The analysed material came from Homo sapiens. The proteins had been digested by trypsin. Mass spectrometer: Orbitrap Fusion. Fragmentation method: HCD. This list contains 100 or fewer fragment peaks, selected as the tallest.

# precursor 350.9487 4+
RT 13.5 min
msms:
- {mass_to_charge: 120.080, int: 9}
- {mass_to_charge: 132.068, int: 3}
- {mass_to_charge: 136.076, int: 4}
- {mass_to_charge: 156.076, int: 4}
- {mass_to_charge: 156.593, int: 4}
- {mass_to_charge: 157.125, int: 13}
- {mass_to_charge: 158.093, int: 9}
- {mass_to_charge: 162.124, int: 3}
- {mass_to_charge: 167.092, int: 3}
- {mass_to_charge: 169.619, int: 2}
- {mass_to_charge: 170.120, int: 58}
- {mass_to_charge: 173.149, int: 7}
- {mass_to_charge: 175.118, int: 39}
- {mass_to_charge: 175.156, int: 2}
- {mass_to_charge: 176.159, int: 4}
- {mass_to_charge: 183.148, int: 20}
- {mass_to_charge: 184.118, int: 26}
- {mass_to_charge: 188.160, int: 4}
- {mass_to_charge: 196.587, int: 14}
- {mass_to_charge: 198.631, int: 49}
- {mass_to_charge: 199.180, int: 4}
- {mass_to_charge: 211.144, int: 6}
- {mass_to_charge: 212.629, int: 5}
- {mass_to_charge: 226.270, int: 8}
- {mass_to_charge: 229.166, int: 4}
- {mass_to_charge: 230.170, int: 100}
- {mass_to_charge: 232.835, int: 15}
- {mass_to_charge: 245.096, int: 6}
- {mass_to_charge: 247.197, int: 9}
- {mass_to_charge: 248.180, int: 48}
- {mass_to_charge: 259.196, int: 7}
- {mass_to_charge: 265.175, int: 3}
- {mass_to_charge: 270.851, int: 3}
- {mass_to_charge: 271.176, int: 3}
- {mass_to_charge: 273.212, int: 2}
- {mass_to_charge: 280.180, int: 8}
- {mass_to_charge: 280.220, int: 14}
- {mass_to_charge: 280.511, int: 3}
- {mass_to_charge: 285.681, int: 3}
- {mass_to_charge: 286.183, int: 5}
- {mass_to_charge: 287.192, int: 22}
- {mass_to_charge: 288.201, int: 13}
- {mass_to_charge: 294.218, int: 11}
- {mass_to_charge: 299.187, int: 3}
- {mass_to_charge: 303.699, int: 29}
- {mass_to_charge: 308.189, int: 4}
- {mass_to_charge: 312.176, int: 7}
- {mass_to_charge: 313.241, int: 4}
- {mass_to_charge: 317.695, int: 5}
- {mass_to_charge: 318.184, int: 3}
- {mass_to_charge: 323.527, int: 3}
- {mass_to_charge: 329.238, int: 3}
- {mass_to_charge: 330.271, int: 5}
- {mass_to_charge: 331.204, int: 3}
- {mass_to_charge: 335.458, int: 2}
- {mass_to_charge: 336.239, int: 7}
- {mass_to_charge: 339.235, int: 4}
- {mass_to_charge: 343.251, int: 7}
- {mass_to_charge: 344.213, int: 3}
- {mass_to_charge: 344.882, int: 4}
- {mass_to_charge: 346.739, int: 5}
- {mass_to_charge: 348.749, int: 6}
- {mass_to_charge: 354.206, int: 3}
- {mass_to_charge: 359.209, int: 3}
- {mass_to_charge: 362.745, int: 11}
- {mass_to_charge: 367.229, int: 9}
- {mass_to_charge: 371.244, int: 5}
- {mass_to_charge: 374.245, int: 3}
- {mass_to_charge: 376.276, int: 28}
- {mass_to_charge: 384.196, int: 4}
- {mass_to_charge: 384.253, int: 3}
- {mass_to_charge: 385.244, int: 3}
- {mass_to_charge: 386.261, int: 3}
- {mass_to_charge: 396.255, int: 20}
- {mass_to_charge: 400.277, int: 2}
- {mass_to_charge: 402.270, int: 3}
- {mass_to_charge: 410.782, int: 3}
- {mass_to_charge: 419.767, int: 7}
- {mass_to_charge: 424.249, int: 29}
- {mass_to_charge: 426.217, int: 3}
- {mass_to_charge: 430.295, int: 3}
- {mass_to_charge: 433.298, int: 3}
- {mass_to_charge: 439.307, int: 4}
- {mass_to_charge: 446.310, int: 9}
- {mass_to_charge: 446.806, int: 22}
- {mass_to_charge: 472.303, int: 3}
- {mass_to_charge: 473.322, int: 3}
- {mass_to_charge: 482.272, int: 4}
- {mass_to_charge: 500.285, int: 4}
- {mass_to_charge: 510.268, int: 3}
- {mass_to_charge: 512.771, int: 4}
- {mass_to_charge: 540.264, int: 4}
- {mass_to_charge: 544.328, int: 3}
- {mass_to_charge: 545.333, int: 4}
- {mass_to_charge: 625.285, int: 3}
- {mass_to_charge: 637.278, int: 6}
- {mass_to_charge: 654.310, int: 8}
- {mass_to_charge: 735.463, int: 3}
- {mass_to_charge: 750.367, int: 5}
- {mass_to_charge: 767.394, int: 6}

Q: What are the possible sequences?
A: [TMT6plex]-GHPILNNNHR (secure)

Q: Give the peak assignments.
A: y1 175.118 | y2 312.176 | y2++ 156.593 | y3 426.217 | y4 540.264 | y5 654.310 | y6 767.394 | y6++ 384.196 | b1 287.192 | b2 424.249 | b2++ 212.629 | b4++ 317.695 | b5++ 374.245 | y1-NH3 158.093 | y5-NH3 637.278 | y6-NH3 750.367 | a1 259.196 | a2 396.255 | intact tag 230.170

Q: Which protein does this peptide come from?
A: Ceramide synthase 2 (CERS2, Q96G23), residues 368 to 377.

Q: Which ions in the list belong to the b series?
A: b1, b2, b4 and b5.

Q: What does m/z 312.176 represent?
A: Ion: y2. m/z: 312.176. Corresponds to the last 2 residues (HR), charge 1+.